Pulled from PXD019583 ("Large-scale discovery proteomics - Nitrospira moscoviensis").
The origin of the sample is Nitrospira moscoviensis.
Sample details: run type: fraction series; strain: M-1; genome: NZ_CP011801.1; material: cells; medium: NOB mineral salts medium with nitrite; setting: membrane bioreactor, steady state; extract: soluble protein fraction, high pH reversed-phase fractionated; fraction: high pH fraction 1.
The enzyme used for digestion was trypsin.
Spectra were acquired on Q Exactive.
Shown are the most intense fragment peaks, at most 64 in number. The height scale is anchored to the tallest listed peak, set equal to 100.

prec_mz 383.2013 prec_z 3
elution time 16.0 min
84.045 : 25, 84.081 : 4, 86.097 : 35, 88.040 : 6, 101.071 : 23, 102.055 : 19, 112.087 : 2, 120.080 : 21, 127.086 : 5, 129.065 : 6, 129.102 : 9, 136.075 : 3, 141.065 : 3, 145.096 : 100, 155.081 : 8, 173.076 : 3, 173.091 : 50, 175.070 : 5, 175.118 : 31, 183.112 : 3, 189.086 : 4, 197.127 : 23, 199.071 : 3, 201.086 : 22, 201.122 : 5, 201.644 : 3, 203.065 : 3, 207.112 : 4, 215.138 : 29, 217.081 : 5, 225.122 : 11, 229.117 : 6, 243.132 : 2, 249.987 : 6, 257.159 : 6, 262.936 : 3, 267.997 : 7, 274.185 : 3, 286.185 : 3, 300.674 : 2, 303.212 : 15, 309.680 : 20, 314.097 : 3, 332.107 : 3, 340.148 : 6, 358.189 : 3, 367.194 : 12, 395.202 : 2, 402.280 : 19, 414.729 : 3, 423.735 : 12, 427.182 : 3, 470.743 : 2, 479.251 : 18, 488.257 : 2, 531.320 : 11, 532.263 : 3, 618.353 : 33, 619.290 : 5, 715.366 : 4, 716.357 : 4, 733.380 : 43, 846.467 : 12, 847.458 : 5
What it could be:
1) TAELDSEVKR, probability 99%
Explained intensity: 81%
Bond coverage: 8 of 9
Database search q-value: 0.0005
Measured neutral mass: 1146.582 Da
Residues whose order the peaks leave open: T1-A2
Identified fragments: a2 at 145.096 | b2 at 173.091 | y6 at 733.380 | imm L/I at 86.097 | y5 at 618.353 | y1 at 175.118 | internal EL-CO at 215.138 | imm E-H2O at 84.045 | internal AE at 201.086 | y5²⁺ at 309.680 | y3 at 402.280 | imm E at 102.055 | y8-H2O²⁺ at 479.251 | y2 at 303.212 | y7²⁺ at 423.735 | y7 at 846.467 | y6²⁺ at 367.194 | internal EL-H2O at 225.122 | y4 at 531.320 | b2-H2O at 155.081 | imm D at 88.040 | y4-H2O²⁺ at 257.159 | internal LD at 229.117 | internal DS-CO at 175.070 | internal LD-CO at 201.122 | internal SE at 217.081 | y6-H2O at 715.366 | imm K-NH3 at 84.081 | internal SE-CO at 189.086 | y6-NH3 at 716.357 | internal DSE at 332.107 | internal SE-H2O at 199.071 | y6-H2O²⁺ at 358.189 | internal DSE-H2O at 314.097 | y7-H2O²⁺ at 414.729 | y3²⁺ at 201.644 | internal DS at 203.065 | y2-NH3 at 286.185 | y5-H2O²⁺ at 300.674 | imm R-NH3 at 112.087 | y8²⁺ at 488.257 | internal EL at 243.132